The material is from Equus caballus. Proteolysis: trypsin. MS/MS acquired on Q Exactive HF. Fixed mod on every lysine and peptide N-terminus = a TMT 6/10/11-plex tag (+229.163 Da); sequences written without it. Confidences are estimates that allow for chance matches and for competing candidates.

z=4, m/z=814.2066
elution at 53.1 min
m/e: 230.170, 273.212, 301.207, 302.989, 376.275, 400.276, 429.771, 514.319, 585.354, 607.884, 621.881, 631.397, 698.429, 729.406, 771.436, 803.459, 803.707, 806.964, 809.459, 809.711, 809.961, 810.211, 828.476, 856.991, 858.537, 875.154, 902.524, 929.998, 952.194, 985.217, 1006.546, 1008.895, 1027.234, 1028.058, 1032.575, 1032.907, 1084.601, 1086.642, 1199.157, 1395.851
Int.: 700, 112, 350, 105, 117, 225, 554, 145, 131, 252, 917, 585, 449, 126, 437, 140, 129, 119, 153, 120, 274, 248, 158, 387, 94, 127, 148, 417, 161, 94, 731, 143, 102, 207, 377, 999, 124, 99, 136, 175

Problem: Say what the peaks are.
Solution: 376.275: y1 | 631.397: y4 | 858.537: y6 | 429.771: y6(2+) | 1086.642: y8 | 1395.851: y11 | 698.429: y11(2+) | 856.991: y14(2+) | 1006.546: y17(2+) | 809.459: y19(3+) | 952.194: y24(3+) | 985.217: y25(3+) | 301.207: b1 | 400.276: b2 | 514.319: b3 | 585.354: b4 | 729.406: b6 | 828.476: b7 | 621.881: b9(2+) | 771.436: b12(2+) | 929.998: b15(2+) | 1028.058: b17(2+) | 1084.601: b18(2+) | 875.154: b22(3+) | 273.212: a1 | 809.711: p-H2O(4+) | 809.961: p-NH3(4+) | 230.170: whole tag | 810.211: p-NH3(4+) 13C

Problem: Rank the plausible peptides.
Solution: AVNASGVGKPSDTSEPVLVEARPGTK, 99%

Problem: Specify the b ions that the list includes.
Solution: b1, b2, b3, b4, b6, b7, b9, b12, b15, b17, b18 and b22.

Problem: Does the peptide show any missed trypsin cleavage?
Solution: Missed cleavages: none.

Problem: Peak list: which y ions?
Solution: y1, y4, y6, y8, y11, y14, y17, y19, y24 and y25.